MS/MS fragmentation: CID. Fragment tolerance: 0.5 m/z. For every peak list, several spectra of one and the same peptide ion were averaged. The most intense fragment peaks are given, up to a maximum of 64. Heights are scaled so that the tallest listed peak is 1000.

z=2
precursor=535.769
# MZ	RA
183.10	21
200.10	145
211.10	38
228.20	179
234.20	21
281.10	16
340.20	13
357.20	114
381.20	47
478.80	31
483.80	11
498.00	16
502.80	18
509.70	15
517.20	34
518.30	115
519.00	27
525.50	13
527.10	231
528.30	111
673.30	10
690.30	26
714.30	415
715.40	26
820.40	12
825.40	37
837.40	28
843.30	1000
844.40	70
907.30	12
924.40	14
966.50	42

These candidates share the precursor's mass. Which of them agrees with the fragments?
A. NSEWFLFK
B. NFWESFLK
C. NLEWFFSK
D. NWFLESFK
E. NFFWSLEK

NLEWFFSK, option C.

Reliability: 0.99
Fragment ions:
200.10: a2
211.10: b2-NH3
228.20: b2
234.20: y2
340.20: b3-NH3
357.20: b3
381.20: y3
478.80: y7^2
527.10: precursor-H2O^2
528.30: y4
673.30: b5-NH3
690.30: b5
714.30: y5
715.40: y5 M+1
820.40: b6-NH3
825.40: y6-H2O
837.40: b6
843.30: y6
844.40: y6 M+1
924.40: b7